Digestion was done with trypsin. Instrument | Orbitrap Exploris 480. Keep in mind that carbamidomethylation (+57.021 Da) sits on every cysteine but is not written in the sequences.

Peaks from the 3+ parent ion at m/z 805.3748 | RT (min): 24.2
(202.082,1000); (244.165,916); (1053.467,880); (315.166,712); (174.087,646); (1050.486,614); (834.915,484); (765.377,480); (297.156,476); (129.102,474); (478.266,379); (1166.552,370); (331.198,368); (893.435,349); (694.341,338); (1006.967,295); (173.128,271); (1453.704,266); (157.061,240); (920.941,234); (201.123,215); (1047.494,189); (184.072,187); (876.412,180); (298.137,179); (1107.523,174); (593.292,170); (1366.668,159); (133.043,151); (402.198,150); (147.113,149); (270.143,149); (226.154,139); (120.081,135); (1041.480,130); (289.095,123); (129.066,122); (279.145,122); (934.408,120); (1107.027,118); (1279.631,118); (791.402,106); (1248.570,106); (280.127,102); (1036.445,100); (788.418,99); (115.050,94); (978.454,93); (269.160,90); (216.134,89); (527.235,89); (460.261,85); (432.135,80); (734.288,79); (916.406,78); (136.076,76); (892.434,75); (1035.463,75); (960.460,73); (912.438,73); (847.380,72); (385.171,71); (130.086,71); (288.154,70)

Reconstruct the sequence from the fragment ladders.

With a charge of 3+, the precursor at m/z 805.3748 amounts to 2413.103 Da as a neutral molecule.

We read the y series from the C-terminus, starting from water plus a proton (19.018):
y1 147.113: +128.095 = K
y2 244.165: +97.052 = P
y3 331.198: +87.033 = S
y4 478.266: +147.068 = F
y5 593.292: +115.026 = D
y6 694.341: +101.049 = T
y7 765.377: +71.036 = A
y8 893.435: +128.058 = Q
y9 1053.467: +160.032 = C(+57.02)
y10 1166.552: +113.085 = L/I
y11 1279.631: +113.079 = L/I
y12 1366.668: +87.037 = S
y13 1453.704: +87.036 = S
Beyond the last y ion, up to the whole peptide (MH+): 960.41 = a gap that this step does not resolve

For the b series, read from the N-terminus and start from a proton (1.007):
b2 202.082: +201.075 = maybe N + S; order not shown
b3 315.166: +113.084 = L/I
b4 402.198: +87.032 = S
b ion 1248.570: +846.372 = a gap that this step does not resolve

The complement of y 1453.704 lies 559.22 from b 402.198: a gap that this step does not resolve

These singly charged ions give only part of the sequence: {201.075}LS{559.22}SSLLCQATDFSPK. Any L could be I.

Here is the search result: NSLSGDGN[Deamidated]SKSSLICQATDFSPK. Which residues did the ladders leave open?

NS weighs 201.075, for the gap of 201.075.
GDGN[Deamidated]SK weighs 559.224, for the gap of 559.22.
Peptide mass: 2413.107 Da (calculated).

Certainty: 98%
Peaks accounted for: 120.081: immonium F | 129.102: y1-H2O | 130.086: y1-NH3 | 133.043: immonium C(cam) | 147.113: y1 | 173.128: internal-SL-CO | 174.087: a2 | 184.072: b2-H2O | 201.123: internal-SL | 202.082: b2 | 216.134: internal-SK | 226.154: y2-H2O | 244.165: y2 | 270.143: internal-SLS-H2O | 288.154: internal-SLS | 289.095: internal-CQ | 298.137: b3-NH3 | 315.166: b3 | 331.198: y3 | 385.171: b4-NH3 | 402.198: b4 | 478.266: y4 | 527.235: y9^2 | 593.292: y5 | 694.341: y6 | 765.377: y7 | 791.402: y14^2 | 834.915: y15^2 | 876.412: y8-NH3 | 892.434: y16^2 | 893.435: y8 | 920.941: y17^2 | 978.454: y18^2 | 1006.967: y19^2 | 1035.463: y9-H2O | 1036.445: y9-NH3 | 1041.480: y20-H2O^2 | 1050.486: y20^2 | 1053.467: y9 | 1107.027: y21^2 | 1107.523: y21^2 M+1 | 1166.552: y10 | 1248.570: b13 | 1279.631: y11 | 1366.668: y12 | 1453.704: y13